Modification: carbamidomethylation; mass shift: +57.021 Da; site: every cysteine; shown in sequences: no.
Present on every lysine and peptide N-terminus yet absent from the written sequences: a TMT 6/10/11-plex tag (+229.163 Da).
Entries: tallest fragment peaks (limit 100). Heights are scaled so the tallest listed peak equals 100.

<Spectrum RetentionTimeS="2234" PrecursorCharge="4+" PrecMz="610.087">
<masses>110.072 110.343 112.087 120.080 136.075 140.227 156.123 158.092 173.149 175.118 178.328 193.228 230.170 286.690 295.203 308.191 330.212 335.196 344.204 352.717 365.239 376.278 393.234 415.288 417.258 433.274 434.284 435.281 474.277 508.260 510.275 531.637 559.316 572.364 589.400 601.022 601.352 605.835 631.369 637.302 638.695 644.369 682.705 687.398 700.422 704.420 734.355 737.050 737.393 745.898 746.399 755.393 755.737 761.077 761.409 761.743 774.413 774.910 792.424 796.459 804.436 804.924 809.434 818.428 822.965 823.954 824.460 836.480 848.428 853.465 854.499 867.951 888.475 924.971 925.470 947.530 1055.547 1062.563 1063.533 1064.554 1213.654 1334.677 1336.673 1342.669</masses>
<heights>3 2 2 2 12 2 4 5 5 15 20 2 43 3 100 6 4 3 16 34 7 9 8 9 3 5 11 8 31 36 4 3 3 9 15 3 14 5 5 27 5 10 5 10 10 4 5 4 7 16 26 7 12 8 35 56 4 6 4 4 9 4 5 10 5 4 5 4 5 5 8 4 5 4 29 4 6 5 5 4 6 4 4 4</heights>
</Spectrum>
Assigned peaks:
175.118: y1
589.400: y3
295.203: y3++
704.420: y4
352.717: y4++
947.530: y7
474.277: y7++
1062.563: y8
601.022: y13+++
393.234: b1
508.260: b2
637.302: b3
734.355: b4
631.369: b7++
745.898: b9++
774.413: b10++
924.971: b13++
158.092: y1-NH3
572.364: y3-NH3
286.690: y3-NH3++
687.398: y4-NH3
344.204: y4-NH3++
737.393: b9-NH3++
365.239: a1
605.835: precursor-NH3++++
415.288: int GK
112.087: immonium R-NH3
136.075: immonium Y
230.170: whole tag
746.399: b9++ M+1
774.910: b10++ M+1
Proposed peptides:
1. YDEPLGKNDGSVN[+0.9840]GKR [0.99]
PTMs: deamidation on N13; Calculated mass: 2436.3217 Da; Intensity explained: 54%; Bonds covered: 11 of 15; Organism: Homo sapiens; Measured neutral mass: 2436.319 Da; Stretches of unproven order: L5-K7, S11-V12, G14-K15

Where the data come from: Organism: Homo sapiens. Cleaved with trypsin. Tandem mass spectra were obtained on Orbitrap Fusion Lumos by means of HCD fragmentation.